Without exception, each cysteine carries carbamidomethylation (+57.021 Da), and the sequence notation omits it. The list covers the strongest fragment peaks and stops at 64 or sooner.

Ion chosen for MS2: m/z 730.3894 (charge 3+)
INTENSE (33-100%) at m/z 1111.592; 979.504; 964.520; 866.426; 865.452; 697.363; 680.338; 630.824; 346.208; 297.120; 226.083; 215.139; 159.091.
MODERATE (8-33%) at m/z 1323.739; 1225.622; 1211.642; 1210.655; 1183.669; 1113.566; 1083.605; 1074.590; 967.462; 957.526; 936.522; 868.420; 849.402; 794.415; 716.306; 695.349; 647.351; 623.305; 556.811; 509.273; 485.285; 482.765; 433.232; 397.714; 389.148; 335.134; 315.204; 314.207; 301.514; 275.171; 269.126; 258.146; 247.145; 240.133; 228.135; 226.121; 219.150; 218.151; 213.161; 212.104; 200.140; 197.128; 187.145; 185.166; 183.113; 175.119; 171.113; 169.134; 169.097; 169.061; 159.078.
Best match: AVASRPDPAVFVLWGNYAQK (99%)
Mods: none
Calculated monoisotopic mass: 2188.1429 Da
Mass error: +1.6 ppm
Share of listed intensity explained: 61%
Cleavages seen: 14 of 19
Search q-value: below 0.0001
Source protein: Uracil-DNA glycosylase (ung, A0ABY6I2F4)
Measured neutral mass: 2188.146 Da
Labelled peaks: 964.520 = b10, 866.426 = y7, 697.363 = b7, 680.338 = y6, 865.452 = b9, 979.504 = y8, 1111.592 = b11, 159.091 = immonium W, 346.208 = y3, 258.146 = y2-NH3, 219.150 = internal VF-CO, 482.765 = b10²⁺, 169.097 = internal PA, 1323.739 = b13, 1210.655 = b12, 247.145 = internal VF, 849.402 = y7-NH3, 509.273 = y4, 936.522 = a10, 794.415 = b8, 335.134 = internal GNY, 185.166 = internal VL-CO, 433.232 = b9²⁺, 275.171 = y2, 623.305 = y5, 171.113 = b2, 397.714 = b8²⁺, 485.285 = b5, 159.078 = internal AS, 1225.622 = y10, 213.161 = internal VL

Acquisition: Organism of origin: Streptomyces peucetius subsp. caesius. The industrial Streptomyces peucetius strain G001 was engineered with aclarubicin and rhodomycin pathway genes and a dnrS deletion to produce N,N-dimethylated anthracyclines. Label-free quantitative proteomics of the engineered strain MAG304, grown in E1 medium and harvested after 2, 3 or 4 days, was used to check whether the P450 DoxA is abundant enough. The digest was prepared with trypsin. Instrument = Q Exactive HF; fragmentation = HCD.